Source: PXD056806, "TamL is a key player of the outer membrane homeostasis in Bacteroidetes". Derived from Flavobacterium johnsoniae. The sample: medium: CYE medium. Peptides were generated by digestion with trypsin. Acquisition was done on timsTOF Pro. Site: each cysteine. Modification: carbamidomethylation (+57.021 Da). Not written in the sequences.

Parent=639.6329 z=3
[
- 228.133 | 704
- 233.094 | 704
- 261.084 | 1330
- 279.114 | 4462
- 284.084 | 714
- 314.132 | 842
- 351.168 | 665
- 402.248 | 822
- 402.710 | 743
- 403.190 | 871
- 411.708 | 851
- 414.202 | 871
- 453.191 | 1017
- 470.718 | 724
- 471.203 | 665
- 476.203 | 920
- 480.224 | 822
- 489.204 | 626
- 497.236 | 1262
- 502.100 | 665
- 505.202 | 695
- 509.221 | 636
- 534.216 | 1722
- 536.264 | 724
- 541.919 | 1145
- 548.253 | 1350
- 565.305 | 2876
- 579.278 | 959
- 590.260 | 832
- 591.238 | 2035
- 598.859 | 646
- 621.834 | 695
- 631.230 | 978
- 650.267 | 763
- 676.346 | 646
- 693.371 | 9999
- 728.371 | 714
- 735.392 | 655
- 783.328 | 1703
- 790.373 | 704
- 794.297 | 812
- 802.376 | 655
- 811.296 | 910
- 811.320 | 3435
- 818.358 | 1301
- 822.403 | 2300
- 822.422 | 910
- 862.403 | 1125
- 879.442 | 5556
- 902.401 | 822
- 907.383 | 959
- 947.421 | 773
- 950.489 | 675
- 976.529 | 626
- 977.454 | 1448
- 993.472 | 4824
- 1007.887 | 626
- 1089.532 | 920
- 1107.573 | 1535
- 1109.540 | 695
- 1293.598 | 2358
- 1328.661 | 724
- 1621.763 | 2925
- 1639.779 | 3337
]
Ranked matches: {"YNPDTGYLNGEQYNIR": "confident"}
Modified residues: none | Calculated monoisotopic mass: 1915.8701 Da
Fragment ions:
y3	402.248
y4	565.305
y5	693.371
y6	822.403
y6(2+)	411.708
y7	879.442
y8	993.472
y8(2+)	497.236
y14	1639.779
b5	591.238
b7	811.320
y5-17	676.346
y6-18(2+)	402.710
y6-17(2+)	403.190
y7-17	862.403
y9-17	1089.532
y14-18	1621.763
b2-17	261.084
b6-17	631.230
b7-17	794.297
b8-17	907.383
a7	783.328
internal LN	228.133
internal PDT	314.132
internal PDTGY	534.216